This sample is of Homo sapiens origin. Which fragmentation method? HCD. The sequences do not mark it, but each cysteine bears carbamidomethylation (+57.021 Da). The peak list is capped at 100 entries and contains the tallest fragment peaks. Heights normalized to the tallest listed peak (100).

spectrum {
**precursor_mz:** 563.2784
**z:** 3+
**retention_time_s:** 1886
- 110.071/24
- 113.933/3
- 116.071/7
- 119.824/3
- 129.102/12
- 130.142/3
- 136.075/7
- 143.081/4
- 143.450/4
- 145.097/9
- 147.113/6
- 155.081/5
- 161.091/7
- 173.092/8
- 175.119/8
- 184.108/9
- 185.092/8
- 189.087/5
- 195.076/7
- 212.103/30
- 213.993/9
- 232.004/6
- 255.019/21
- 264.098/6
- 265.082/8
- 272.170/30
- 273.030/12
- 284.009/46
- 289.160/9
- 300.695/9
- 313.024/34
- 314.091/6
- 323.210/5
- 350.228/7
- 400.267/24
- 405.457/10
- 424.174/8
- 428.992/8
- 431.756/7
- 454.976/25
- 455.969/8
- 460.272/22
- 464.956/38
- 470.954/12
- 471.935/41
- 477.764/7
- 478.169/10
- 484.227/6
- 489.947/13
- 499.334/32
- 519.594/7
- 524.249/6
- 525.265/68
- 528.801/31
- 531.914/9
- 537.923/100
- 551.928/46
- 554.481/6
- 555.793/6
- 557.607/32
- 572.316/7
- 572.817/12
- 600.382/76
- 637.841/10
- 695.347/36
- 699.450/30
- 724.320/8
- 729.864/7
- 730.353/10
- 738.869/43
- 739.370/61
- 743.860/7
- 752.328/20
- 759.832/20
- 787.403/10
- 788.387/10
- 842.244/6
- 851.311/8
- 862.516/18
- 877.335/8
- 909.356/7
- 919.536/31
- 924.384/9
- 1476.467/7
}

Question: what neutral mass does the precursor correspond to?
Taking the proton mass 1.00728 off the m/z and then multiplying by 3 gives 1686.813 Da.

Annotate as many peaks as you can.
y5: 600.382
y14³⁺: 525.265
y13²⁺ M+1: 739.370
y13²⁺: 738.869
y12²⁺: 695.347
y4: 499.334
precursor-NH3³⁺: 557.607
y9²⁺: 528.801
y8: 919.536
b2: 212.103
y6: 699.450
y2: 272.170
y3: 400.267
imm H: 110.071
y8²⁺: 460.272
y7: 862.516
y14²⁺: 787.403
y11²⁺: 637.841
y13-NH3²⁺: 730.353
y5²⁺: 300.695
a2: 184.108
y1: 175.119
y7²⁺: 431.756
imm Y: 136.075
y6²⁺: 350.228
y13-H2O²⁺: 729.864
y10²⁺: 572.316
b2-NH3: 195.076

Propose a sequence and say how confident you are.
NPSDMSHGYVTVKPR (prob. 99%)